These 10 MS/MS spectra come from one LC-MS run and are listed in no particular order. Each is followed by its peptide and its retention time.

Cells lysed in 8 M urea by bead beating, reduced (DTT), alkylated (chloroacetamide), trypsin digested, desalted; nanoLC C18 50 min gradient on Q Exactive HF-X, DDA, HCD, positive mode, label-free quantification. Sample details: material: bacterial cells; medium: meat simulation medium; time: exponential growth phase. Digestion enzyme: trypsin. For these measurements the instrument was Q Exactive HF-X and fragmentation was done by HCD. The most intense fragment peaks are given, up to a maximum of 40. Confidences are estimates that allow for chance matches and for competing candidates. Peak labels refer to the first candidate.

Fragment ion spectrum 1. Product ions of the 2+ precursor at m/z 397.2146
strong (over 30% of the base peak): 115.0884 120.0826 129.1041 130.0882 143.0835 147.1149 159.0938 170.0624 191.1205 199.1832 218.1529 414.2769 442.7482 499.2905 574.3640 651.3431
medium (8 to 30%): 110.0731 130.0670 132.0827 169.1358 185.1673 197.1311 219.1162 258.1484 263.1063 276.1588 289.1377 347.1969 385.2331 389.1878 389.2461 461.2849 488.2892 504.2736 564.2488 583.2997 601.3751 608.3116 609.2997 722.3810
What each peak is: {"120.0826": "imm(F)", "115.0884": "a2+", "129.1041": "y1-H2O+", "147.1149": "y1+", "651.3431": "y5+", "143.0835": "b2+", "130.0882": "y1-NH3+", "504.2736": "y4+", "276.1588": "y2+", "258.1484": "y2-H2O+", "389.2461": "y3+", "722.3810": "y6+"}
Likeliest peptide: AAFDIEK
Conf.: very strong, 99%
Recorded at 37.4 min

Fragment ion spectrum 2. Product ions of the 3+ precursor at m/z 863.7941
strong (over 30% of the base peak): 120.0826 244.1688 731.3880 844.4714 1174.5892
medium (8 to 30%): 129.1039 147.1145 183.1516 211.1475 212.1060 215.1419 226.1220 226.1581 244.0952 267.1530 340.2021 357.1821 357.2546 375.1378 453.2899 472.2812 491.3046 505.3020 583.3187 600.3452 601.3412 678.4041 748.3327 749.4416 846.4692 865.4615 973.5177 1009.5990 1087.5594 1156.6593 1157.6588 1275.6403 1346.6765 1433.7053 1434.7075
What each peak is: {"244.1688": "y2+", "120.0826": "imm(F)", "731.3880": "y6+", "1174.5892": "y10+", "844.4714": "y7+", "1275.6403": "y11+", "600.3452": "y5+", "340.2021": "internal PNK", "1087.5594": "y9+", "472.2812": "y4+", "1009.5990": "b9+", "973.5177": "y8+", "357.2546": "y3+", "129.1039": "y1-H2O+", "147.1145": "y1+", "678.4041": "b6+", "226.1220": "internal PQ", "583.3187": "y5-NH3+", "226.1581": "y2-H2O+", "1157.6588": "b10+ isotope", "505.3020": "b9++", "1434.7075": "y13+ isotope", "1433.7053": "y13+", "357.1821": "internal NEL", "1346.6765": "y12+", "183.1516": "a2+", "244.0952": "internal NE", "1156.6593": "b10+", "453.2899": "b4+", "212.1060": "internal PN", "211.1475": "b2+", "375.1378": "internal MQD"}
Likeliest peptide: IPNKPQLAFFSATSNELMQDLPK
Conf.: very strong, 98%
Recorded at 60.4 min

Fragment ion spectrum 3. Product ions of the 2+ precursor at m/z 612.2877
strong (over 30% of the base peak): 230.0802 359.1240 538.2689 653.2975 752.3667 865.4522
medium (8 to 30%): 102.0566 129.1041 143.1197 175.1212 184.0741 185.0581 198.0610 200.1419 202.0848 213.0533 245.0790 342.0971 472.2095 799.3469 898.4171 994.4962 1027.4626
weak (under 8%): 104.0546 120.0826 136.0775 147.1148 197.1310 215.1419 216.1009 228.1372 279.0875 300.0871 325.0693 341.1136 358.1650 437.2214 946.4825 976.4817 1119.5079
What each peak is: {"752.3667": "y6+", "359.1240": "b3+", "230.0802": "b2+", "653.2975": "y5+", "538.2689": "y4+", "865.4522": "y7+", "175.1212": "y1+", "994.4962": "y8+", "202.0848": "a2+", "342.0971": "b3-NH3+", "102.0566": "imm(E)", "245.0790": "internal DE", "213.0533": "b2-NH3+", "472.2095": "b4+", "120.0826": "imm(F)", "341.1136": "b3-H2O+", "437.2214": "y3+", "976.4817": "y8-H2O+", "358.1650": "internal DEI"}
Likeliest peptide: NDEIVDTFDR
Conf.: very strong, 99%
Recorded at 44.3 min

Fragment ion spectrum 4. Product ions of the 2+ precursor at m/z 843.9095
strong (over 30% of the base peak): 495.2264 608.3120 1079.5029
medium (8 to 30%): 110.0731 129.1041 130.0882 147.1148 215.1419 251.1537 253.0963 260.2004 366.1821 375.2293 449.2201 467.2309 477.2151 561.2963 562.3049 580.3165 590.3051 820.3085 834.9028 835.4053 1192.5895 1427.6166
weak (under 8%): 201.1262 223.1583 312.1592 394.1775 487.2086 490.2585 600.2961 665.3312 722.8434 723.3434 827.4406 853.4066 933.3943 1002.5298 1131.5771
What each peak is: {"1079.5029": "y9+", "608.3120": "b5+", "495.2264": "b4+", "260.2004": "y2+", "580.3165": "a5+", "835.4053": "prec-H2O++ isotope", "477.2151": "b4-H2O+", "834.9028": "prec-H2O++", "129.1041": "y1-H2O+", "147.1148": "y1+", "467.2309": "a4+", "1192.5895": "y10+", "110.0731": "imm(H)", "590.3051": "b5-H2O+", "366.1821": "internal IDH", "251.1537": "internal HL", "253.0963": "internal DH", "375.2293": "y3+", "561.2963": "y5+", "215.1419": "a2+", "1427.6166": "b12+", "130.0882": "y1-NH3+", "665.3312": "y11++", "853.4066": "y7+", "490.2585": "y4+", "723.3434": "y12++ isotope", "223.1583": "internal HL-CO", "722.8434": "y12++"}
Likeliest peptide: EIDHLPEYEADDLK
Conf.: very strong, 99%
Recorded at 43.0 min

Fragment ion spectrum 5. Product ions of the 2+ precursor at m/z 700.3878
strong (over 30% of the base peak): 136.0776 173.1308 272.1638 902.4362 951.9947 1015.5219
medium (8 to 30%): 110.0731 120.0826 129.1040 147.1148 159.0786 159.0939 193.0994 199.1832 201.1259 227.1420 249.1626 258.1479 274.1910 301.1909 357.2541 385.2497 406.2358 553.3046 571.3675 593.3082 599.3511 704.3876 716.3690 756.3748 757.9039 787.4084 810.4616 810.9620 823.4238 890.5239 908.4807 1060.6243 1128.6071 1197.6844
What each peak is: {"272.1638": "b3+", "1015.5219": "y9+", "902.4362": "y8+", "136.0776": "imm(Y)", "129.1040": "y1-H2O+", "385.2497": "b4+", "120.0826": "imm(F)", "357.2541": "a4+", "1128.6071": "y10+", "159.0786": "b2+", "787.4084": "y7+", "406.2358": "y4+", "301.1909": "y3-H2O+", "147.1148": "y1+", "553.3046": "y5+", "716.3690": "y6+"}
Likeliest peptide: TGLIIDAYFSATK
Conf.: very strong, 99%
Recorded at 58.0 min

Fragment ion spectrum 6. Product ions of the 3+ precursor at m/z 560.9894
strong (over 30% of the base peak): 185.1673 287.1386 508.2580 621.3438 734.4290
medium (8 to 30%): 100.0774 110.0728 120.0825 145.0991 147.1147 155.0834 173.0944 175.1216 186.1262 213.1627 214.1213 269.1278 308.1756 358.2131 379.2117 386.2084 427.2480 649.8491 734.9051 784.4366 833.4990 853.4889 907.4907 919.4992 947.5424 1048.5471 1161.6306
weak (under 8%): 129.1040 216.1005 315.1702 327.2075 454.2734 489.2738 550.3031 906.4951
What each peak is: {"185.1673": "a2+", "308.1756": "internal GLH", "213.1627": "b2+", "784.4366": "y14++", "649.8491": "y11++", "110.0728": "imm(H)", "919.4992": "y8+", "734.9051": "y13++", "1048.5471": "y9+", "147.1147": "y1+", "1161.6306": "y10+", "129.1040": "y1-H2O+", "489.2738": "y4+", "327.2075": "internal LNV"}
Likeliest peptide: IVGLHLEGPYLNVEK
Conf.: very strong, 99%
Recorded at 51.8 min

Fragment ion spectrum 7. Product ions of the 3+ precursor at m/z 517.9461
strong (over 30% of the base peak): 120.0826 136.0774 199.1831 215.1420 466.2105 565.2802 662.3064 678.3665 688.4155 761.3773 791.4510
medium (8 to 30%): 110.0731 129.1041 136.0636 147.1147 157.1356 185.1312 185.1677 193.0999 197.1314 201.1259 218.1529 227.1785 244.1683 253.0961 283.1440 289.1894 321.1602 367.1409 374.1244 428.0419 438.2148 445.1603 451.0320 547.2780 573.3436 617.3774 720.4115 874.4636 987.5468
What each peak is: {"466.2105": "b4+", "565.2802": "b5+", "761.3773": "y7+", "678.3665": "b6+", "662.3064": "y6+", "199.1831": "internal LI-CO", "791.4510": "b7+", "874.4636": "y8+", "110.0731": "imm(H)", "367.1409": "b3+", "547.2780": "y5+", "147.1147": "y1+", "438.2148": "a4+", "129.1041": "y1-H2O+", "289.1894": "y3+", "253.0961": "b2+", "987.5468": "y9+", "283.1440": "b5++", "201.1259": "y2-NH3+", "227.1785": "internal LI", "445.1603": "internal DEEA", "218.1529": "y2+", "374.1244": "internal DEE"}
Likeliest peptide: HDNVVLIVDEEAAK
Conf.: very strong, 99%
Recorded at 44.8 min

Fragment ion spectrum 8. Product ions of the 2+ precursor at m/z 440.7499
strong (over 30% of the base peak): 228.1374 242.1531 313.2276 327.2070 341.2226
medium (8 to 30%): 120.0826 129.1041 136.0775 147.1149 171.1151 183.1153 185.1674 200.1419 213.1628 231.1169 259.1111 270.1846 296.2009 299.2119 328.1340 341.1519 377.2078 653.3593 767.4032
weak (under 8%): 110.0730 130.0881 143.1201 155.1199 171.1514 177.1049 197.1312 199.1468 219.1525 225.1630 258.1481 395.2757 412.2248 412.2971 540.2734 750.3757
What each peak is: {"228.1374": "b2+", "341.2226": "b3+", "313.2276": "a3+", "129.1041": "y1-H2O+", "147.1149": "y1+", "653.3593": "y5+", "767.4032": "y6+", "377.2078": "y3+", "136.0775": "imm(Y)", "200.1419": "a2+", "258.1481": "y2-H2O+", "750.3757": "y6-NH3+", "540.2734": "y4+", "130.0881": "y1-NH3+"}
Likeliest peptide: LNLYTEK
Conf.: very strong, 99%
Recorded at 36.9 min

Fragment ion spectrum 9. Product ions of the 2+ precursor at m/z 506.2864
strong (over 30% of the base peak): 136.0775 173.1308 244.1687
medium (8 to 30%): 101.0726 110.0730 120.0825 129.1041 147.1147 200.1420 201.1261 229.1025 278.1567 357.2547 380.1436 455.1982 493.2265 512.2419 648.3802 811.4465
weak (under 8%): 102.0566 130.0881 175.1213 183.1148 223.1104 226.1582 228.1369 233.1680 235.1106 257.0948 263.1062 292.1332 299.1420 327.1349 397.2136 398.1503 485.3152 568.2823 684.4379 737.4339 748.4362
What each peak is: {"173.1308": "a2+", "136.0775": "imm(Y)", "244.1687": "y2+", "811.4465": "y6+", "455.1982": "internal YYQ", "201.1261": "b2+", "648.3802": "y5+", "129.1041": "y1-H2O+", "147.1147": "y1+", "101.0726": "imm(Q)", "357.2547": "y3+", "292.1332": "internal YQ", "130.0881": "y1-NH3+", "485.3152": "y4+", "568.2823": "internal LYYQ", "226.1582": "y2-H2O+", "183.1148": "b2-H2O+"}
Likeliest peptide: SLYYQLPK
Conf.: very strong, 99%
Recorded at 44.3 min

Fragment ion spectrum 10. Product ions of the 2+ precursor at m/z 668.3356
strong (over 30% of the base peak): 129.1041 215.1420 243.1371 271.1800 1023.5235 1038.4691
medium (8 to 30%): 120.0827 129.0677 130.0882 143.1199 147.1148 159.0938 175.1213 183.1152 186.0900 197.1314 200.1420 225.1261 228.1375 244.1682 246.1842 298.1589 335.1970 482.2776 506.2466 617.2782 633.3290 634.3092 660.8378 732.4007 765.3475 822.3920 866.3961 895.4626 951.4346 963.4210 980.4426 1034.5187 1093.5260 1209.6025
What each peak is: {"215.1420": "a2+", "129.1041": "y1-H2O+", "243.1371": "b2+", "980.4426": "y8+", "866.3961": "y7+", "147.1148": "y1+", "1093.5260": "y9+", "765.3475": "y6+", "634.3092": "y5+", "506.2466": "y4+", "963.4210": "y8-NH3+", "130.0882": "y1-NH3+", "225.1261": "b2-H2O+", "617.2782": "y5-NH3+"}
Likeliest peptide: EILNTMQNNMK
Conf.: very strong, 99%
Recorded at 40.5 min